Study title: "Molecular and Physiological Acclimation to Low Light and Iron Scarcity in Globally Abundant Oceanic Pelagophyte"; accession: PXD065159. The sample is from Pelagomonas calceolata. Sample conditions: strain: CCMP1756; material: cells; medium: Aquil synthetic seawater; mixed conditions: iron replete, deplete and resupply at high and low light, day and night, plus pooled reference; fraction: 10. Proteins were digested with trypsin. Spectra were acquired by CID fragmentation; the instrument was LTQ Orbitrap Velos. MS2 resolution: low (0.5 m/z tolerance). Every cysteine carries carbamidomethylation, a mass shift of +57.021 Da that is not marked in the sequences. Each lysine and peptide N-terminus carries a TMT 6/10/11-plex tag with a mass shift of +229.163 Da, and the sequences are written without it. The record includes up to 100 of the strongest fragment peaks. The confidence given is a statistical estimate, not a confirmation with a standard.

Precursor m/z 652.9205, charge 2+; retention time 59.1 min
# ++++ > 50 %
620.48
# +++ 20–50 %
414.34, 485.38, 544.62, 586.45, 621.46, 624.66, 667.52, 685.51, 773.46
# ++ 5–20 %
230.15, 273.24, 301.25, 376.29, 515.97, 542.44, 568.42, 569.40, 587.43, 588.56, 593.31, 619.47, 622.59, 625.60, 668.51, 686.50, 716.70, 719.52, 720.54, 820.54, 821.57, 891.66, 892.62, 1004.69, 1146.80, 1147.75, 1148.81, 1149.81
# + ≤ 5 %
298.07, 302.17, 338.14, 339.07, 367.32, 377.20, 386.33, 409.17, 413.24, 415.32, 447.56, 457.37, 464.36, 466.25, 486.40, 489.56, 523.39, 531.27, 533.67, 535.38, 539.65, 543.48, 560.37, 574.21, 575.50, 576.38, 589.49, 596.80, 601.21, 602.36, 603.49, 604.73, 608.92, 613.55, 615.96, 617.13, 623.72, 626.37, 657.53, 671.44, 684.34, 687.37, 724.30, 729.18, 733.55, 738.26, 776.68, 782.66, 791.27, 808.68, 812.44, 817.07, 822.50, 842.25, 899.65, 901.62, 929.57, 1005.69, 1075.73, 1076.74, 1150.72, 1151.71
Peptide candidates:
* ALATVPFK (0.99)
Modifications: only the fixed ones
Theoretical neutral mass: 1303.8270 Da
Bond coverage: 7 of 7
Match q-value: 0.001
Protein: phosphoribosylaminoimidazolesuccinocarboxamide synthase (PECAL_4P22730, A0A8J2SXY4)
Labelled peaks: y1 376.29 | y2 523.39 | y3 620.48 | y4 719.52 | y5 820.54 | y6 891.66 | y7 1004.69 | b1 301.25 | b2 414.34 | b3 485.38 | b4 586.45 | b5 685.51 | b6 782.66 | b7 929.57 | b4-18 568.42 | b5-18 667.52 | a1 273.24 | a2 386.33 | a3 457.37 | a5 657.53 | a7 901.62 | y1 13C 377.20 | b2 13C 415.32 | b3 13C 486.40 | b4-18 13C 569.40 | b4 13C 587.43 | y3 13C 621.46 | b5-18 13C 668.51 | b5 13C 686.50 | y4 13C 720.54 | y5 13C 821.57 | y6 13C 892.62 | y7 13C 1005.69